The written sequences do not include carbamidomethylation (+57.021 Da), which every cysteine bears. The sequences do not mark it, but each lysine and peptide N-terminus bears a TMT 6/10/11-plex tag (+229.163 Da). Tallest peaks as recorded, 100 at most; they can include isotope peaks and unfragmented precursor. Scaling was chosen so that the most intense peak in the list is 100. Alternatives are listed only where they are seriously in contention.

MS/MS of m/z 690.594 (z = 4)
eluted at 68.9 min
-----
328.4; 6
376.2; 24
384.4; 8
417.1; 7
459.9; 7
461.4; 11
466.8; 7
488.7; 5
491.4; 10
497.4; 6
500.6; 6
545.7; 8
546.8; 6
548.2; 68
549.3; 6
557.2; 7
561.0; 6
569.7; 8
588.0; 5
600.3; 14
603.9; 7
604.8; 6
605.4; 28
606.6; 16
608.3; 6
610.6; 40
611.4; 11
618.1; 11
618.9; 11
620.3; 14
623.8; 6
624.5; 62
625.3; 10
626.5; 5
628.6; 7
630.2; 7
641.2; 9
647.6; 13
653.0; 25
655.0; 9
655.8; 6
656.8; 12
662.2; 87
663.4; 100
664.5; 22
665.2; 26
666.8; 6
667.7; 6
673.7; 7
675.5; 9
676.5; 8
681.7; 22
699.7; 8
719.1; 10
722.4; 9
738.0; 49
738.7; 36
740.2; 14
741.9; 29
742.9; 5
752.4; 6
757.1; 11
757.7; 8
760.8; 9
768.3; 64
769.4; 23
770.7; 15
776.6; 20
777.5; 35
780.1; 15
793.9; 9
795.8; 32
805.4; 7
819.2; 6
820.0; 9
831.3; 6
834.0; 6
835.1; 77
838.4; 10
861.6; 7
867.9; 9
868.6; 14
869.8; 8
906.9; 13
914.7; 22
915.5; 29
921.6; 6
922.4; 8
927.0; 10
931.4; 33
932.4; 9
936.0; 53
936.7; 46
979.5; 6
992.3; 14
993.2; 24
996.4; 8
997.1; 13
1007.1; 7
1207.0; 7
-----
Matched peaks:
mz,ion
376.2,y1
548.2,y3
549.3,y3 isotope
605.4,b3
610.6,y14³⁺
624.5,b13³⁺
662.2,b14³⁺
663.4,y4
664.5,y4 isotope
738.0,b16³⁺
741.9,y11²⁺
768.3,b4
769.4,b4 isotope
777.5,y12²⁺
793.9,b11²⁺
835.1,y13²⁺
927.0,b13-H2O²⁺
931.4,b5
932.4,b5 isotope
936.0,b13²⁺
992.3,b14²⁺
996.4,y15²⁺
Candidate: IVYYYCDADGHFHLIDGDK (confidence 0.99)
Molecular formula: C121[13C]8H185N27[15N]2O36S
Calculated mass: 2758.3467 Da
Intensity explained: 50%
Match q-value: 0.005
Source protein: Phosphoacetylglucosamine mutase (Pgm3, Q9CYR6)
Protein's organism: Mus musculus
Order not shown by the fragments: I1-Y3, D9-H11, F12-H13, G17-D18

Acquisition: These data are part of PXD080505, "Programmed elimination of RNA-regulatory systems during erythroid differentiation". Species listed for the study: Homo sapiens and Mus musculus. Recorded for this sample: material: sorted blood reticulocytes; method: TMT multiplexed, SPS-MS3 with FAIMS; fraction: BPRP fraction 06. Digest: trypsin. How were the ions fragmented? By CID. Expect fragment mass errors of up to 0.5 m/z.